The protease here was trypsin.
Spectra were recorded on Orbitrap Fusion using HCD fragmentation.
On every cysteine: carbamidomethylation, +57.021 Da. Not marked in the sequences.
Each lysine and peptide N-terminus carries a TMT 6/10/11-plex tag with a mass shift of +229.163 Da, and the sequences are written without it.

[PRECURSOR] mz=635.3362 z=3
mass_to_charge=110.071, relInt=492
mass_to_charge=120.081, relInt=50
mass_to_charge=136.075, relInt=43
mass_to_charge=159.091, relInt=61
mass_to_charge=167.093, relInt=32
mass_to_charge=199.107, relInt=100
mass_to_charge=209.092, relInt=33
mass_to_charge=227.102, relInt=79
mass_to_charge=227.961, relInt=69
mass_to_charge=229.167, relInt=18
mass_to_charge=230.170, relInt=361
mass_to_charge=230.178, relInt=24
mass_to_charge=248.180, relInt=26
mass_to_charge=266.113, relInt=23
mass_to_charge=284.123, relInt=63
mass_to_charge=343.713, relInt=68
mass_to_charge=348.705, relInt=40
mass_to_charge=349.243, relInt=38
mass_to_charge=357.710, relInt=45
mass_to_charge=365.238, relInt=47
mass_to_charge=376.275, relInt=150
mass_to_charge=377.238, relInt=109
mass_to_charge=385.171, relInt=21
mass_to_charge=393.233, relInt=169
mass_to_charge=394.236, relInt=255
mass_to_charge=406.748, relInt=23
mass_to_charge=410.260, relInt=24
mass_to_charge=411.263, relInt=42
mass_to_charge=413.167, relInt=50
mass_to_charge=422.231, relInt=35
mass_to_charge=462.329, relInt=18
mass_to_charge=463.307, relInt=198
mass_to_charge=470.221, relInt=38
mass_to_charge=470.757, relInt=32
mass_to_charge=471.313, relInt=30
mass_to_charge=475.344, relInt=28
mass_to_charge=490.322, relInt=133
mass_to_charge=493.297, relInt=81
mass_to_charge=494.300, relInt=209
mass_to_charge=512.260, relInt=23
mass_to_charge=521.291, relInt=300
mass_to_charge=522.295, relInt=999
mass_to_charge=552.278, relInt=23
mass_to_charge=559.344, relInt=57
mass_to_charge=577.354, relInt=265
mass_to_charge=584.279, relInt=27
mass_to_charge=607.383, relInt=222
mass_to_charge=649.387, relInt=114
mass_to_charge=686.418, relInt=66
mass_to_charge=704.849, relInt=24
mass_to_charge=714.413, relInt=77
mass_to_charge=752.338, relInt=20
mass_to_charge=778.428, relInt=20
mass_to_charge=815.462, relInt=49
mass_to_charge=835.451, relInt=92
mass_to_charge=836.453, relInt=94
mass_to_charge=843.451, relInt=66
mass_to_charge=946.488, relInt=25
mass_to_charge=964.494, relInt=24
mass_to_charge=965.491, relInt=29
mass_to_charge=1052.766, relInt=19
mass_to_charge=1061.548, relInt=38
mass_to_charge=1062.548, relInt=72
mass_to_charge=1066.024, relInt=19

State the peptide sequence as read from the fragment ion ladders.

Precursor (3+) at m/z 635.3362: neutral mass 1902.987 Da.

We read the y series from the C-terminus, starting from water plus a proton (19.018):
y1 376.275: +357.257 = K(+229.16)
y2 463.307: +87.032 = S
y3 649.387: +186.080 = W
y4 778.428: +129.041 = E
y5 835.451: +57.023 = G
y6 964.494: +129.043 = E
y7 1061.548: +97.054 = P
Between the last y ion and the whole peptide (MH+): 842.45 = residues left unassigned

b ions read from the N-terminal end; the starting point is a proton (1.007):
b1 377.238: +376.231 = F with the terminal +229.16
b2 490.322: +113.084 = L/I
b3 577.354: +87.032 = S
b4 714.413: +137.059 = H
b5 843.451: +129.038 = E

The peptide matched here is FISHEPEGEWSK; its mass is calculated as 1902.988 Da. Telling L from I takes more than these masses.

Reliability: almost certain
Fragment matches: 110.071 [imm(H)]; 230.170 [tag ion]; 577.354 [b3]; 463.307 [y2]; 376.275 [y1]; 490.322 [b2]; 649.387 [y3]; 377.238 [b1]; 836.453 [y5 isotope]; 835.451 [y5]; 714.413 [b4]; 686.418 [a4]; 843.451 [b5]; 284.123 [int(PEG)]; 159.091 [imm(W)]; 559.344 [b3-H2O]; 120.081 [imm(F)]; 413.167 [int(EPEG)]; 815.462 [a5]; 357.710 [b4++]; 348.705 [b4-H2O++]; 1061.548 [y7]; 349.243 [a1]; 422.231 [b5++]; 470.757 [b6++]; 965.491 [y6 isotope]; 946.488 [y6-H2O]; 964.494 [y6]; 266.113 [int(PEG-H2O)]; 778.428 [y4]; 462.329 [a2]